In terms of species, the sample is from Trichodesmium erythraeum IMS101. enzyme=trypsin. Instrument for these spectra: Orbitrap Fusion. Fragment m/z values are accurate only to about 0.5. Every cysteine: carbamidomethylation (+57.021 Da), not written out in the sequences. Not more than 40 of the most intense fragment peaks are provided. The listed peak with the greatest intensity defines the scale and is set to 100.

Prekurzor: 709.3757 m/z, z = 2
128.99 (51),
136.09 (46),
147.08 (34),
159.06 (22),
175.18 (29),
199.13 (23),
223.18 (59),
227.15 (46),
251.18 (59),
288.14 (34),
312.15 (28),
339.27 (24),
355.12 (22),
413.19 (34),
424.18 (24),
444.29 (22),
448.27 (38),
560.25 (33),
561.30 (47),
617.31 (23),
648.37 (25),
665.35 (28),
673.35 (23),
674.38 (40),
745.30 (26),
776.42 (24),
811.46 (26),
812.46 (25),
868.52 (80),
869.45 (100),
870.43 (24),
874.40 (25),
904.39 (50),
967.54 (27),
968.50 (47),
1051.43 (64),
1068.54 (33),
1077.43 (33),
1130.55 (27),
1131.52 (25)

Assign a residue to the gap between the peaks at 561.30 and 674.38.
With a residue mass of 113.08, leucine or isoleucine (L/I) matches the gap of 113.08.

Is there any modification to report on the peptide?
None to report.

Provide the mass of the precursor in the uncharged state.
1416.737 Da. Working: subtract the proton mass 1.00728 from the m/z, then multiply by 2.

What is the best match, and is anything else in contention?
GVMYVGHLLCLR
Confidence in the match: 0.99
Close rivals: none

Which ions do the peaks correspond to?
128.99 is a2+; 136.09 is imm Y; 175.18 is y1+; 288.14 is b3+ or y2+; 448.27 is y3+; 561.30 is y4+; 674.38 is y5+; 811.46 is y6+; 868.52 is y7+; 967.54 is y8+; 1130.55 is b10+ or y9+

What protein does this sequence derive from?
Methyltransferase type 11 (Tery_1479, Q115Q6), residues 1675 to 1686.

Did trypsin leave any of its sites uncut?
No missed cleavages.